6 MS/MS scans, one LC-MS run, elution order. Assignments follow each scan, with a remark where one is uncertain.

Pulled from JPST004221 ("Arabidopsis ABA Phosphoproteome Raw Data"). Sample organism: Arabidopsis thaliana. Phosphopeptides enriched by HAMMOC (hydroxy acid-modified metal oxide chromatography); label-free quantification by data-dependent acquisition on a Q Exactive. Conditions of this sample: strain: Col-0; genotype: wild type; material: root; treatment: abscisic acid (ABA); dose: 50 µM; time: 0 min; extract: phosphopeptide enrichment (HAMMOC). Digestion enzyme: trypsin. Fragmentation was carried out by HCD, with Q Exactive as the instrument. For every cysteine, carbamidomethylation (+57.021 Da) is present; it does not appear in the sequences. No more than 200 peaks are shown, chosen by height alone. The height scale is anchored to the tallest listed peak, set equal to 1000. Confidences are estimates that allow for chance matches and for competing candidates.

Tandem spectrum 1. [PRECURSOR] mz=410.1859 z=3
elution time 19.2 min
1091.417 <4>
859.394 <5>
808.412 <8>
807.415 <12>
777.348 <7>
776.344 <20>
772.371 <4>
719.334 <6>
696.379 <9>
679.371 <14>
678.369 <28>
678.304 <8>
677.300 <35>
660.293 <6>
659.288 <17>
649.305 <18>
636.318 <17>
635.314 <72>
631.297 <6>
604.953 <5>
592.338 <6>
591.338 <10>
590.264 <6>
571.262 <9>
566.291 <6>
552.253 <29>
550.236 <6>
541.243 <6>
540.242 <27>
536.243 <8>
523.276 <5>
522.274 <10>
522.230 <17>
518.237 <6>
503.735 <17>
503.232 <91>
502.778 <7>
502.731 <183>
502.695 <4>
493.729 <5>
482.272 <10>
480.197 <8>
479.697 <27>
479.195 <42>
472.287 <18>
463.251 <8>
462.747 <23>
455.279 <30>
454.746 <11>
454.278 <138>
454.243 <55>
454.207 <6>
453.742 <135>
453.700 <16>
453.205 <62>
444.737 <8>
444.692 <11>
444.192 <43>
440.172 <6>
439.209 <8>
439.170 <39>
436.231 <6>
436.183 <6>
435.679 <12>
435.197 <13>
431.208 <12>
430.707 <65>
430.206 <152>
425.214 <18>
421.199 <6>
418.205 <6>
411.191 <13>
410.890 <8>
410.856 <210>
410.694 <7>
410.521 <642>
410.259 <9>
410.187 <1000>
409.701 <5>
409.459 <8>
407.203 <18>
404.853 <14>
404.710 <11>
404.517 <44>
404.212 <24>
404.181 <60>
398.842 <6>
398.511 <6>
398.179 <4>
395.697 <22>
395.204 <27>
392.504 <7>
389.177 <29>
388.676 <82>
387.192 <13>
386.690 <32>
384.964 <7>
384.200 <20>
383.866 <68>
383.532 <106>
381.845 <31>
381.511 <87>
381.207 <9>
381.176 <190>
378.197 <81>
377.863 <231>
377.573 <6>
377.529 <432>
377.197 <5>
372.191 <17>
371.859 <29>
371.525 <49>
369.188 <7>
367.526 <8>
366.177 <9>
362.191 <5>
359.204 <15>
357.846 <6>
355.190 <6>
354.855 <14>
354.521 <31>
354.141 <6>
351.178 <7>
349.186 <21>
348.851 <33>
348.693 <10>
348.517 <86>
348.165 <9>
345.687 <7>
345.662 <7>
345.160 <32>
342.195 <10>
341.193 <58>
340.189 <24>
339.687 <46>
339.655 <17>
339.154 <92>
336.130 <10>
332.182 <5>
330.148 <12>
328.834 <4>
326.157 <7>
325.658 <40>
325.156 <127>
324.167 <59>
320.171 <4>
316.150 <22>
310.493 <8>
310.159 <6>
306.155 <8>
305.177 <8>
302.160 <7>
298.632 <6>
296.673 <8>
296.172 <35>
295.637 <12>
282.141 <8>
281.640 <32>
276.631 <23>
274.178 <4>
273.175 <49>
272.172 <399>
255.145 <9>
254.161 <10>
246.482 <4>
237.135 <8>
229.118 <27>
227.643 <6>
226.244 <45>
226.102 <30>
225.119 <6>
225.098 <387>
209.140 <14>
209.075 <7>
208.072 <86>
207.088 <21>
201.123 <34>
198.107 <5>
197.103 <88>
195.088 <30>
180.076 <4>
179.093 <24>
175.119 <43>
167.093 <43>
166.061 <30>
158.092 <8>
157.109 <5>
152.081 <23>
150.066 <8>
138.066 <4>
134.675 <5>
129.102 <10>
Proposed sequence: SHVESHIS[Phospho]PR (confident, 99%)
Measured neutral mass: 1227.536 Da
Ion assignments: [(175.119, "y1"), (272.172, "y2"), (439.170, "y3"), (552.253, "y4"), (276.631, "y4(2+)"), (345.160, "y5(2+)"), (776.344, "y6"), (388.676, "y6(2+)"), (502.731, "y8(2+)"), (571.262, "y9(2+)"), (381.176, "y9(3+)"), (225.098, "b2"), (324.167, "b3"), (453.205, "b4"), (540.242, "b5"), (677.300, "b6"), (339.154, "b6(2+)"), (395.697, "b7(2+)"), (479.195, "b8(2+)"), (157.109, "y1-H2O"), (158.092, "y1-NH3"), (254.161, "y2-H2O"), (255.145, "y2-NH3"), (341.193, "y3-H3PO4"), (454.278, "y4-H3PO4"), (227.643, "y4-H3PO4(2+)"), (591.338, "y5-H3PO4"), (678.369, "y6-H3PO4"), (339.687, "y6-H3PO4(2+)"), (807.415, "y7-H3PO4"), (404.212, "y7-H3PO4(2+)"), (444.192, "y7-H2O(2+)"), (453.742, "y8-H3PO4(2+)"), (493.729, "y8-H2O(2+)"), (522.274, "y9-H3PO4(2+)"), (207.088, "b2-H2O"), (306.155, "b3-H2O"), (435.197, "b4-H2O"), (522.230, "b5-H2O"), (659.288, "b6-H2O"), (330.148, "b6-H2O(2+)"), (772.371, "b7-H2O"), (386.690, "b7-H2O(2+)"), (430.206, "b8-H3PO4(2+)"), (197.103, "a2"), (296.172, "a3"), (425.214, "a4"), (649.305, "a6"), (377.529, "parent-H3PO4(3+)"), (404.181, "parent-H2O(3+)"), (410.187, "parent(3+)"), (201.123, "int(VE-CO)"), (209.140, "int(HV-CO)"), (229.118, "int(VE)"), (237.135, "int(HV)"), (316.150, "int(VES)"), (336.130, "int(ESH-H2O)"), (348.165, "int(HVE-H2O)"), (354.141, "int(ESH)"), (366.177, "int(HVE)"), (198.107, "a2 iso1"), (226.102, "b2 iso1"), (273.175, "y2 iso1"), (274.178, "y2 iso2"), (339.655, "b6(2+) iso1"), (340.189, "y6-H3PO4(2+) iso1"), (342.195, "y3-H3PO4 iso1"), (345.662, "y5(2+) iso1"), (377.863, "parent-H3PO4(3+) iso1"), (378.197, "parent-H3PO4(3+) iso2"), (381.511, "y9(3+) iso1"), (381.845, "y9(3+) iso2"), (387.192, "b7-H2O(2+) iso1"), (389.177, "y6(2+) iso1"), (404.517, "parent-H2O(3+) iso1"), (404.710, "y7-H3PO4(2+) iso1"), (404.853, "parent-H2O(3+) iso2"), (410.521, "parent(3+) iso1"), (410.856, "parent(3+) iso2"), (411.191, "parent(3+) iso3"), (430.707, "b8-H3PO4(2+) iso1"), (431.208, "b8-H3PO4(2+) iso2"), (440.172, "y3 iso1"), (444.692, "y7-H2O(2+) iso1"), (454.207, "b4 iso1"), (454.243, "y8-H3PO4(2+) iso1"), (454.746, "y8-H3PO4(2+) iso2"), (455.279, "y4-H3PO4 iso1"), (479.697, "b8(2+) iso1"), (480.197, "b8(2+) iso2"), (503.232, "y8(2+) iso1"), (503.735, "y8(2+) iso2"), (541.243, "b5 iso1"), (592.338, "y5-H3PO4 iso1"), (660.293, "b6-H2O iso1"), (678.304, "b6 iso1"), (679.371, "y6-H3PO4 iso1"), (777.348, "y6 iso1"), (808.412, "y7-H3PO4 iso1")]

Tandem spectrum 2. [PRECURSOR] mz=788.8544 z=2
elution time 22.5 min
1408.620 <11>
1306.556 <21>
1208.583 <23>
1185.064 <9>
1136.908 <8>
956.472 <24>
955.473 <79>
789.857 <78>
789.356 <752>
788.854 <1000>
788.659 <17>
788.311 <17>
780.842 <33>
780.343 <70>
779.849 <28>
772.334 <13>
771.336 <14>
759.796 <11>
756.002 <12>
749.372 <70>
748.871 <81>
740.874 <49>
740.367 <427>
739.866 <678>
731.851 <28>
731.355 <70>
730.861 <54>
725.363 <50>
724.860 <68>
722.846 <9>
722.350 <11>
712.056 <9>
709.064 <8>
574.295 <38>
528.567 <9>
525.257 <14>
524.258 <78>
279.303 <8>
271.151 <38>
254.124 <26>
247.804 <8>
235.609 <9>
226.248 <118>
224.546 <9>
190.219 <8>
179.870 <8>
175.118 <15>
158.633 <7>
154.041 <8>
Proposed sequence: NRPSS[Phospho]PFHPSQSR (leaning, 80%); or NRPS[Phospho]SPFHPSQSR (doubtful, 10%)
Same sequence; the site is what is uncertain.
Measured neutral mass: 1575.694 Da
Ion assignments (top candidate): [(175.118, "y1"), (574.295, "y5"), (955.473, "y8"), (1306.556, "y11"), (271.151, "b2"), (1208.583, "y11-H3PO4"), (254.124, "b2-NH3"), (524.258, "b5-H3PO4"), (739.866, "parent-H3PO4(2+)"), (779.849, "parent-H2O(2+)"), (780.343, "parent-NH3(2+)"), (788.854, "parent(2+)"), (525.257, "b5-H3PO4 iso1"), (740.367, "parent-H3PO4(2+) iso1"), (740.874, "parent-H3PO4(2+) iso2"), (780.842, "parent-NH3(2+) iso1"), (789.356, "parent(2+) iso1"), (789.857, "parent(2+) iso2"), (956.472, "y8 iso1")]

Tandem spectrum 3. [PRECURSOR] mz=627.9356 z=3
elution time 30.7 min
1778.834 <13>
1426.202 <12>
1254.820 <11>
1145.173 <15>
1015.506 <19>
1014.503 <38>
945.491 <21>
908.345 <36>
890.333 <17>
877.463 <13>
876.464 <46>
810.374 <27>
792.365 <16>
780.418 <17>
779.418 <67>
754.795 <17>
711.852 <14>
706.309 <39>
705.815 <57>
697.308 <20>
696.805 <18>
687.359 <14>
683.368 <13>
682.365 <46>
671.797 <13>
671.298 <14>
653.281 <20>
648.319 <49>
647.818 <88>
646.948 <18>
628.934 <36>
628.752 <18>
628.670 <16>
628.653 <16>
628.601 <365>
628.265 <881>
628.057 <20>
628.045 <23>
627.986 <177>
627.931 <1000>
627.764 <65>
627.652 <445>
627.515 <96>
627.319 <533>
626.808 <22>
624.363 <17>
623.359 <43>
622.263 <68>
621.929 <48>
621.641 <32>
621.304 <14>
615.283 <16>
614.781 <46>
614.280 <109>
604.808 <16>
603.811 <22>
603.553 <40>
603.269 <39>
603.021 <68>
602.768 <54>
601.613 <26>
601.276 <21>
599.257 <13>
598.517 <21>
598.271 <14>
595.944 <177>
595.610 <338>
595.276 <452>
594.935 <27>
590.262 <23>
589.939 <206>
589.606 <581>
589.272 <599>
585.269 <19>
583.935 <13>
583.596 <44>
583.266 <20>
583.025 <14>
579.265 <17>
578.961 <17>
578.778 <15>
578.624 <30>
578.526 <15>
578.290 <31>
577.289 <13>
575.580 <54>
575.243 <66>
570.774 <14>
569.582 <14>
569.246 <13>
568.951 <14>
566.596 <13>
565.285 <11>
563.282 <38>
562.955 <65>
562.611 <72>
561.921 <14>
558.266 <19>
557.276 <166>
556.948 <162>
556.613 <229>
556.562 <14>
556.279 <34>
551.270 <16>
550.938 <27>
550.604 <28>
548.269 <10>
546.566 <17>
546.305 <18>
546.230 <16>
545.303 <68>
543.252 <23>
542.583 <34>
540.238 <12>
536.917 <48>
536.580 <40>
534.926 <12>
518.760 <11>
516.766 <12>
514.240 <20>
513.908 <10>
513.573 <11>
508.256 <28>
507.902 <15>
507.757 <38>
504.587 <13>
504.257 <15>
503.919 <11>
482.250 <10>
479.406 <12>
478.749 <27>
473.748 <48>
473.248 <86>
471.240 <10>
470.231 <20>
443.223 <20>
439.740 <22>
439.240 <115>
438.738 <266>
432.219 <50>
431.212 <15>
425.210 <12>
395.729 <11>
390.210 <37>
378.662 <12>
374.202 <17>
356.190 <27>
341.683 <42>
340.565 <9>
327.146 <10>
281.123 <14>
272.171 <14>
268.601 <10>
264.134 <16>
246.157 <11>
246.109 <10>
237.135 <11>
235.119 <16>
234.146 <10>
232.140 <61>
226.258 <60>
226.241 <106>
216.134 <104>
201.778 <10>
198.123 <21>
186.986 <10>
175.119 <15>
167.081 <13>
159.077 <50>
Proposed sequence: SASKS[Phospho]NPSS[Phospho]PPHLAEGR (confident, 98%)
Measured neutral mass: 1880.785 Da
Ion assignments: [(175.119, "y1"), (232.140, "y2"), (432.219, "y4"), (545.303, "y5"), (682.365, "y6"), (341.683, "y6(2+)"), (779.418, "y7"), (390.210, "y7(2+)"), (876.464, "y8"), (438.738, "y8(2+)"), (614.280, "y11(2+)"), (671.298, "y12(2+)"), (754.795, "y13(2+)"), (546.230, "y14(3+)"), (575.243, "y15(3+)"), (159.077, "b2"), (246.109, "b3"), (374.202, "b4"), (945.491, "y9-H3PO4"), (473.248, "y9-H3PO4(2+)"), (516.766, "y10-H3PO4(2+)"), (565.285, "y11-H3PO4(2+)"), (705.815, "y13-H3PO4(2+)"), (356.190, "b4-H2O"), (443.223, "b5-H3PO4"), (908.345, "b9-H3PO4"), (595.276, "parent-H3PO4(3+)"), (621.929, "parent-H2O(3+)"), (622.263, "parent-NH3(3+)"), (627.931, "parent(3+)"), (439.240, "y8(2+) iso1"), (439.740, "y8(2+) iso2"), (473.748, "y9-H3PO4(2+) iso1"), (546.305, "y5 iso1"), (546.566, "y14(3+) iso1"), (575.580, "y15(3+) iso1"), (595.610, "parent-H3PO4(3+) iso1"), (595.944, "parent-H3PO4(3+) iso2"), (614.781, "y11(2+) iso1"), (615.283, "y11(2+) iso2"), (671.797, "y12(2+) iso1"), (683.368, "y6 iso1"), (780.418, "y7 iso1"), (877.463, "y8 iso1")]

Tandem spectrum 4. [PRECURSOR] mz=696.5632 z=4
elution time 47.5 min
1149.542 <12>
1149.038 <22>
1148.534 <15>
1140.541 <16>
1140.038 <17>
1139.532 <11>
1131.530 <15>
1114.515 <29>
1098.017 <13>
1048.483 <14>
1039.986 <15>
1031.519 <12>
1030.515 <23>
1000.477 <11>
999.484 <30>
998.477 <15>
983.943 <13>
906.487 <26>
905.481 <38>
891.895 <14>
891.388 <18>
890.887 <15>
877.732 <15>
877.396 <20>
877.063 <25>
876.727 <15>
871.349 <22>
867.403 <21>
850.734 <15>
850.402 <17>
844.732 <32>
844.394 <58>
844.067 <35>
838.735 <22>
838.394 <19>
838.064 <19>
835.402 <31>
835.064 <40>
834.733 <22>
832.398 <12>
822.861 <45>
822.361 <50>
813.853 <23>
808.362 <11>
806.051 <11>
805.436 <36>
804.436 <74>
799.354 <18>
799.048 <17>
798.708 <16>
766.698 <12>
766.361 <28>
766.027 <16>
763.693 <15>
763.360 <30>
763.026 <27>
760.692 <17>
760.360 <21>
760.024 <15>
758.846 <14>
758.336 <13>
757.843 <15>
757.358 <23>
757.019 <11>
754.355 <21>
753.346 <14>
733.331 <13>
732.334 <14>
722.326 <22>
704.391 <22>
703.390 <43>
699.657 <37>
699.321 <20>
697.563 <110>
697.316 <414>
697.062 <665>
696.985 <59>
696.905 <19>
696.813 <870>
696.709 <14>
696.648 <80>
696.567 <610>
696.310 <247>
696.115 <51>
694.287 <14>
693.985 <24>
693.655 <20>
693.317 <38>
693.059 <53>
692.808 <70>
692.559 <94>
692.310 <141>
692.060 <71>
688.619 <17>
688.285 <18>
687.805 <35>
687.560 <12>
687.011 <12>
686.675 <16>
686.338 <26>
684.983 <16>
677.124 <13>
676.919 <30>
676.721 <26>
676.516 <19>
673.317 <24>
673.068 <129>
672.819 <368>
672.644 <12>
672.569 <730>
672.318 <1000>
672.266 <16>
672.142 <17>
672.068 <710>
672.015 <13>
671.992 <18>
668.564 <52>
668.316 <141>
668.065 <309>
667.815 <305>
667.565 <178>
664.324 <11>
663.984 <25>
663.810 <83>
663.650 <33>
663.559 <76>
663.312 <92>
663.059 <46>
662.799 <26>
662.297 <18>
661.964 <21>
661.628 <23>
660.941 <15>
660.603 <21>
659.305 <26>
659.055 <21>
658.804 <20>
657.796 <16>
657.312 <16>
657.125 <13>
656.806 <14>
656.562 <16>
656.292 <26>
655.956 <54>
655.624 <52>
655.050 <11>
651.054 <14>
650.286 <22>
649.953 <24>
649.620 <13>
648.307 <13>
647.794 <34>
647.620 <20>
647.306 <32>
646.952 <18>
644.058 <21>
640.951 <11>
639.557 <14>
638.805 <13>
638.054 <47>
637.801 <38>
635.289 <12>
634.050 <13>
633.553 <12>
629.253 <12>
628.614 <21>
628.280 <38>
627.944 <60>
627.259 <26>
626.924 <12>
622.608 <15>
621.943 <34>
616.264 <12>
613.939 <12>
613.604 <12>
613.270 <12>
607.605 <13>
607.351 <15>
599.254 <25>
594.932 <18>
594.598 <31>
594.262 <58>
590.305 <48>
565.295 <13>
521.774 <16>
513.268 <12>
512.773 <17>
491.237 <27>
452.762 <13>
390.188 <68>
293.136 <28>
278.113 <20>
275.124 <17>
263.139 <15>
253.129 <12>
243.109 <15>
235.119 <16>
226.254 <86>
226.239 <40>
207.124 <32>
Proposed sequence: NS[Phospho]SKDDADRETLEAEHTTLVTPHH (tentative, 50%); or NSS[Phospho]KDDADRETLEAEHTTLVTPHH (doubtful, 30%); or NSSKDDADRET[Phospho]LEAEHTTLVTPHH (doubtful, 15%)
Same sequence; the site is what is uncertain.
Measured neutral mass: 2782.224 Da
Ion assignments (top candidate): [(293.136, "y2"), (390.188, "y3"), (491.237, "y4"), (590.305, "y5"), (703.390, "y6"), (804.436, "y7"), (905.481, "y8"), (521.774, "y9(2+)"), (686.338, "y12(2+)"), (763.026, "y20(3+)"), (834.733, "y22(3+)"), (871.349, "b15(2+)"), (626.924, "b16(3+)"), (660.603, "b17(3+)"), (694.287, "b18(3+)"), (876.727, "b23(3+)"), (275.124, "y2-H2O"), (512.773, "y9-H2O(2+)"), (629.253, "b6-H3PO4"), (657.796, "b12-H3PO4(2+)"), (722.326, "b13-H3PO4(2+)"), (757.843, "b14-H3PO4(2+)"), (822.361, "b15-H3PO4(2+)"), (890.887, "b16-H3PO4(2+)"), (1048.483, "b19-H3PO4(2+)"), (1098.017, "b20-H3PO4(2+)"), (1148.534, "b21-H3PO4(2+)"), (672.068, "parent-H3PO4(4+)"), (692.060, "parent-H2O(4+)"), (692.310, "parent-NH3(4+)"), (696.567, "parent(4+)"), (627.259, "b16(3+) iso1"), (660.941, "b17(3+) iso1"), (672.318, "parent-H3PO4(4+) iso1"), (672.569, "parent-H3PO4(4+) iso2"), (672.819, "parent-H3PO4(4+) iso3"), (692.559, "parent-NH3(4+) iso1"), (692.808, "parent-NH3(4+) iso2"), (693.059, "parent-NH3(4+) iso3"), (696.813, "parent(4+) iso1"), (697.062, "parent(4+) iso2"), (697.316, "parent(4+) iso3"), (704.391, "y6 iso1"), (763.360, "y20(3+) iso1"), (763.693, "y20(3+) iso2"), (805.436, "y7 iso1"), (822.861, "b15-H3PO4(2+) iso1"), (835.064, "y22(3+) iso1"), (835.402, "y22(3+) iso2"), (877.063, "b23(3+) iso1"), (877.396, "b23(3+) iso2"), (877.732, "b23(3+) iso3"), (891.388, "b16-H3PO4(2+) iso1"), (891.895, "b16-H3PO4(2+) iso2"), (906.487, "y8 iso1"), (1149.038, "b21-H3PO4(2+) iso1"), (1149.542, "b21-H3PO4(2+) iso2")]

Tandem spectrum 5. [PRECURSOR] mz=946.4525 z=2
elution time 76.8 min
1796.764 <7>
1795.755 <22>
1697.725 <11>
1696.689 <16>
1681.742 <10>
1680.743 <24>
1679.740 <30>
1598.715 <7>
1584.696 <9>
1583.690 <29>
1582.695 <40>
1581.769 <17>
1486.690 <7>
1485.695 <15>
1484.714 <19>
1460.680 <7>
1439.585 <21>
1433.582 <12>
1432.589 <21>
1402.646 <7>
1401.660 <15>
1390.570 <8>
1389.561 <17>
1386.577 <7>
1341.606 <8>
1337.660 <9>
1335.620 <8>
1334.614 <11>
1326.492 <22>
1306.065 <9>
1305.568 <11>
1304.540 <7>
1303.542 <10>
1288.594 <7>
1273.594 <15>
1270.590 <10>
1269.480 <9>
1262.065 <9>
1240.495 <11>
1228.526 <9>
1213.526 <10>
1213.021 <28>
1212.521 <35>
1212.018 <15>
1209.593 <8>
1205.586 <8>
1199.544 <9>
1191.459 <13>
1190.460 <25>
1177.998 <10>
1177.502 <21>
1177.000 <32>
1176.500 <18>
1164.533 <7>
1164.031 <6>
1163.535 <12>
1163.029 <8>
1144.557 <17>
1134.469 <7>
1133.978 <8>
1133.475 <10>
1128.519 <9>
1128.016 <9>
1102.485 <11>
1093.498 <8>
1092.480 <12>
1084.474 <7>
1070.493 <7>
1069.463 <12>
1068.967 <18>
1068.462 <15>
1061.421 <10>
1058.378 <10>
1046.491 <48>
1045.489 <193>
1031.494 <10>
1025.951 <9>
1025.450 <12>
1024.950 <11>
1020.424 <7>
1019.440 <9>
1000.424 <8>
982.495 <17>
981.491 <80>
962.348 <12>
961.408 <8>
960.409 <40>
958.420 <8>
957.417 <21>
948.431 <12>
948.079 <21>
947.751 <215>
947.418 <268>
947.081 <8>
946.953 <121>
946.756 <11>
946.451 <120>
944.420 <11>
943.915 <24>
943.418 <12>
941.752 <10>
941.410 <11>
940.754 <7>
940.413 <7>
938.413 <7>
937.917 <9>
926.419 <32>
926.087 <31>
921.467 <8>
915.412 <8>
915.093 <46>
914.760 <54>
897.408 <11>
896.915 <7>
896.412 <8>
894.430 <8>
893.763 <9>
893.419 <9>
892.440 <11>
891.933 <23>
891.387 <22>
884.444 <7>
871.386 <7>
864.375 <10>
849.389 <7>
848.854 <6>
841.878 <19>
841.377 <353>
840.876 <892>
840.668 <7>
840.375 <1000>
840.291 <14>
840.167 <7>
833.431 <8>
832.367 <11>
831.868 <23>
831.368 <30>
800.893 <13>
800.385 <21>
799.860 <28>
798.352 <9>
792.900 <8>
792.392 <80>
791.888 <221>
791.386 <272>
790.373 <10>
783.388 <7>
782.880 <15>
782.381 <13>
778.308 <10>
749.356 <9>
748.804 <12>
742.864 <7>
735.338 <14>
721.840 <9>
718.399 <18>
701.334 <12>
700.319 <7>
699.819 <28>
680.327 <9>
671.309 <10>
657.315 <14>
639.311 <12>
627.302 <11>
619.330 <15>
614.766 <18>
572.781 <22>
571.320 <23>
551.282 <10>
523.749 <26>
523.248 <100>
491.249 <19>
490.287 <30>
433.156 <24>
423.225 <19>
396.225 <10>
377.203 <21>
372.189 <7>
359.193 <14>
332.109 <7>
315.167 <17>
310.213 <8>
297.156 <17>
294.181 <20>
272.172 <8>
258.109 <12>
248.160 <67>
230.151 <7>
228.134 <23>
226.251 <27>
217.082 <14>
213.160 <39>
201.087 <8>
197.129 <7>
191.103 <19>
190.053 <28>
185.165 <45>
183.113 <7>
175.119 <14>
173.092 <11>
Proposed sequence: VLPPVEQES[Phospho]DVELETK (fairly confident, 90%)
Measured neutral mass: 1890.890 Da
Ion assignments: [(248.160, "y2"), (377.203, "y3"), (490.287, "y4"), (619.330, "y5"), (718.399, "y6"), (833.431, "y7"), (1000.424, "y8"), (1386.577, "y11"), (1582.695, "y13"), (1679.740, "y14"), (840.375, "y14(2+)"), (213.160, "b2"), (310.213, "b3"), (230.151, "y2-H2O"), (359.193, "y3-H2O"), (1031.494, "y9-H3PO4"), (1240.495, "y10-NH3"), (1288.594, "y11-H3PO4"), (1484.714, "y13-H3PO4"), (742.864, "y13-H3PO4(2+)"), (1581.769, "y14-H3PO4"), (791.386, "y14-H3PO4(2+)"), (831.368, "y14-H2O(2+)"), (185.165, "a2"), (946.451, "parent(2+)"), (197.129, "int(PV)"), (258.109, "int(EQ)"), (294.181, "int(PPV)"), (423.225, "int(PPVE)"), (551.282, "int(PPVEQ)"), (680.327, "int(PPVEQE)"), (791.888, "y14-H3PO4(2+) iso1"), (792.392, "y14-H3PO4(2+) iso2"), (792.900, "y14-H3PO4(2+) iso3"), (831.868, "y14-H2O(2+) iso1"), (832.367, "y14-H2O(2+) iso2"), (840.876, "y14(2+) iso1"), (841.377, "y14(2+) iso2"), (841.878, "y14(2+) iso3"), (946.953, "parent(2+) iso1"), (1583.690, "y13 iso1"), (1584.696, "y13 iso2"), (1680.743, "y14 iso1"), (1681.742, "y14 iso2")]

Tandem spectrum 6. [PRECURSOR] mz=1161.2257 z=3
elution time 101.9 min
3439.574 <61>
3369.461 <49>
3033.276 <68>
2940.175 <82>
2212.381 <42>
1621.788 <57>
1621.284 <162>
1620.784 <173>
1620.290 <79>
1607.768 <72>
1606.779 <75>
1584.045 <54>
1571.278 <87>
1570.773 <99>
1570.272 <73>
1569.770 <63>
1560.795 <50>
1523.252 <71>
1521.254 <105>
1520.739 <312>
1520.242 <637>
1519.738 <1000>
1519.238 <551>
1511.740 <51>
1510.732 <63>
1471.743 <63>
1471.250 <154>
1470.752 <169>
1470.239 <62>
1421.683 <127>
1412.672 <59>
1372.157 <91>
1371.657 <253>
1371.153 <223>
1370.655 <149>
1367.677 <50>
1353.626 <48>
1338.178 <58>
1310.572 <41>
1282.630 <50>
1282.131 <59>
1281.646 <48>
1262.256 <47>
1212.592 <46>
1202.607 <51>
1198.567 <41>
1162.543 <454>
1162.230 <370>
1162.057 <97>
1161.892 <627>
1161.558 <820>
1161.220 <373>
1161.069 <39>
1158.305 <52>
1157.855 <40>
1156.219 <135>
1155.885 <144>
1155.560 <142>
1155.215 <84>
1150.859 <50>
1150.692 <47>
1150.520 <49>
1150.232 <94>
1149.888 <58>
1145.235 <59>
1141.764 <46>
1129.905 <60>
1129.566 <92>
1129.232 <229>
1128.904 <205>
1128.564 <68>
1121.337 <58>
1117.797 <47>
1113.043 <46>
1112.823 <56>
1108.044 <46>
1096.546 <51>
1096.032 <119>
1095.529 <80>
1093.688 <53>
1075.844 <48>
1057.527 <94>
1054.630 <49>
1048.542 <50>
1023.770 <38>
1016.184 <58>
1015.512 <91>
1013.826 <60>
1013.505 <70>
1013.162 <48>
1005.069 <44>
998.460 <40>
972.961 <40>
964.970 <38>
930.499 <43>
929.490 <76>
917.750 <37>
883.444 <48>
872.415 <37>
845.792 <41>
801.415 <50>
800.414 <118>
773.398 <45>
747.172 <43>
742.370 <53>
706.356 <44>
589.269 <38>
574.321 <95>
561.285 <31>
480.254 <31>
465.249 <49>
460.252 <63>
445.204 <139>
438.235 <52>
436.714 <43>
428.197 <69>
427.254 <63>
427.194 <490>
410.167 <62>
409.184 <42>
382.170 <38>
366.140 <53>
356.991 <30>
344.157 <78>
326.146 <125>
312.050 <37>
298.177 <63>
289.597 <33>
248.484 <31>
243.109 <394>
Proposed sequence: NQTTPVTPVEAAFSTETTPVTAEKT[Phospho]PEPTQTK (fairly confident, 85%)
Measured neutral mass: 3480.655 Da
Ion assignments: [(574.321, "y5"), (800.414, "y7"), (1606.779, "y14"), (1370.655, "y25(2+)"), (1519.238, "y28(2+)"), (1569.770, "y29(2+)"), (1620.290, "y30(2+)"), (243.109, "b2"), (344.157, "b3"), (445.204, "b4"), (742.370, "b7"), (883.444, "y8-H3PO4"), (1412.672, "y26-NH3(2+)"), (1470.239, "y28-H3PO4(2+)"), (1510.732, "y28-NH3(2+)"), (326.146, "b3-H2O"), (427.194, "b4-H2O"), (1128.564, "parent-H3PO4(3+)"), (1155.215, "parent-H2O(3+)"), (1161.220, "parent(3+)"), (298.177, "int(TPV)"), (428.197, "b4-H2O iso1"), (801.415, "y7 iso1"), (1128.904, "parent-H3PO4(3+) iso1"), (1129.232, "parent-H3PO4(3+) iso2"), (1129.566, "parent-H3PO4(3+) iso3"), (1161.558, "parent(3+) iso1"), (1161.892, "parent(3+) iso2"), (1162.230, "parent(3+) iso3"), (1371.153, "y25(2+) iso1"), (1371.657, "y25(2+) iso2"), (1372.157, "y25(2+) iso3"), (1470.752, "y28-H3PO4(2+) iso1"), (1471.250, "y28-H3PO4(2+) iso2"), (1471.743, "y28-H3PO4(2+) iso3"), (1519.738, "y28(2+) iso1"), (1520.242, "y28(2+) iso2"), (1520.739, "y28(2+) iso3"), (1570.272, "y29(2+) iso1"), (1570.773, "y29(2+) iso2"), (1571.278, "y29(2+) iso3"), (1620.784, "y30(2+) iso1"), (1621.284, "y30(2+) iso2"), (1621.788, "y30(2+) iso3")]